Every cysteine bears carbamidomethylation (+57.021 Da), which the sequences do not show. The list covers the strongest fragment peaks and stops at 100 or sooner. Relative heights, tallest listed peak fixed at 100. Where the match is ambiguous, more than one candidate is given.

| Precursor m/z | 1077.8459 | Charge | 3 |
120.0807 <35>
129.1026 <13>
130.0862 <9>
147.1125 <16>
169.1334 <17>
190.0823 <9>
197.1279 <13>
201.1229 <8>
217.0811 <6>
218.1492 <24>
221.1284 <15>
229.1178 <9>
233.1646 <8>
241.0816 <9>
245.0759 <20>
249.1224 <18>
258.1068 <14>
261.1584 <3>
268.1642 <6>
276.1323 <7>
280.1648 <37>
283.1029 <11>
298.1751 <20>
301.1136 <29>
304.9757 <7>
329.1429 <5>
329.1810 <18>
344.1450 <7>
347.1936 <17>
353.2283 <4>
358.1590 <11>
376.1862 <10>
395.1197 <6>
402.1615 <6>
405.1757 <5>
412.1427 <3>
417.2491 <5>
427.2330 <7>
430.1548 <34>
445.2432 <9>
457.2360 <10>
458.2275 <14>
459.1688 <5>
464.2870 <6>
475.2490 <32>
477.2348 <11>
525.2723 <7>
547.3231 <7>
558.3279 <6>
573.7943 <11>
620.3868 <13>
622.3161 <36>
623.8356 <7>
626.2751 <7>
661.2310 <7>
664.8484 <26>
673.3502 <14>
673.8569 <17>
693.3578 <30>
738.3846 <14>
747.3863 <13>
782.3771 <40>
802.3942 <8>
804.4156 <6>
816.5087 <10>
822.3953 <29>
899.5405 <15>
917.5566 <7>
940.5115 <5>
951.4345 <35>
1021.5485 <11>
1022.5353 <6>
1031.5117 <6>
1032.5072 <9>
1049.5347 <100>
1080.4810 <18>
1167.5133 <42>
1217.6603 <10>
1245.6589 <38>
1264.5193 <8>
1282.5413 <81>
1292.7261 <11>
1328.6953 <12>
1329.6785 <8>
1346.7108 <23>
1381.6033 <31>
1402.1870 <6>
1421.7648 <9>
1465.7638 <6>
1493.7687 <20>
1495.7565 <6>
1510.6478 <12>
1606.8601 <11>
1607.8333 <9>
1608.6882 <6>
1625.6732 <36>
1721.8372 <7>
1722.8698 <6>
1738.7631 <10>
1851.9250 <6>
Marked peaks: imm. F = 120.0807, y1-H2O = 129.1026, y1-NH3 = 130.0862, y1 = 147.1125, PV-CO internal = 169.1334, PV internal = 197.1279, y2-NH3 = 201.1229, SE internal = 217.0811, y2 = 218.1492, TF-CO internal = 221.1284, ID internal = 229.1178, FI-CO internal = 233.1646, DE internal = 245.0759, TF internal = 249.1224, QE internal = 258.1068, FI internal = 261.1584, PGL internal = 268.1642, FQ internal = 276.1323, PVT-H2O internal = 280.1648, b3-H2O = 283.1029, PVT internal = 298.1751, b3 = 301.1136, QEA internal = 329.1429, y3-H2O = 329.1810, DEV internal = 344.1450, y3 = 347.1936, PVR internal = 353.2283, IDE internal = 358.1590, FID internal = 376.1862, a4 = 402.1615, FQE internal = 405.1757, b4-H2O = 412.1427, b4 = 430.1548, PVTF internal = 445.2432, y4-H2O = 457.2360, y4-NH3 = 458.2275, DEVD internal = 459.1688, PGLPV internal = 464.2870, y4 = 475.2490, TFID internal = 477.2348, b10++ = 525.2723, PVTFI internal = 558.3279, b11++ = 573.7943, PVRPGL internal = 620.3868, y5 = 622.3161, b6 = 626.2751, b13-H2O++ = 664.8484, PVTFID internal = 673.3502, b13++ = 673.8569, y6 = 693.3578, b14-H2O++ = 738.3846, b14++ = 747.3863, b7 = 782.3771, y7 = 822.3953, y8 = 951.4345, b10-H2O = 1031.5117, b10-NH3 = 1032.5072, b10 = 1049.5347, y9 = 1080.4810, y10 = 1167.5133, a12 = 1217.6603, b12 = 1245.6589, y11-H2O = 1264.5193, y11 = 1282.5413, b13-H2O = 1328.6953, b13-NH3 = 1329.6785, b13 = 1346.7108, y12 = 1381.6033, b14 = 1493.7687, y13 = 1510.6478, b15 = 1606.8601, y14 = 1625.6732, y15 = 1738.7631
Match: N[Deamidated]GQEPVRPGLPVTFIDEVDSEEEAFQEAK
Certainty: fairly confident
Close rivals: nothing close
Mods: deamidation on N1 | Molecular formula: C141H215N35O52 | Intensity explained: 87% | From protein: Taperin (Tprn, A2AI08) | Residues: 482-510 | Organism: Mus musculus

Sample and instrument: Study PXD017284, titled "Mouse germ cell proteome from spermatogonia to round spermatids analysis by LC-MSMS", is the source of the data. Species of origin: Mus musculus. The sample: material: male germ cells; time: round spermatids; fraction: fraction 1. Digestion enzyme: trypsin. MS/MS on Q Exactive HF, fragmentation by HCD.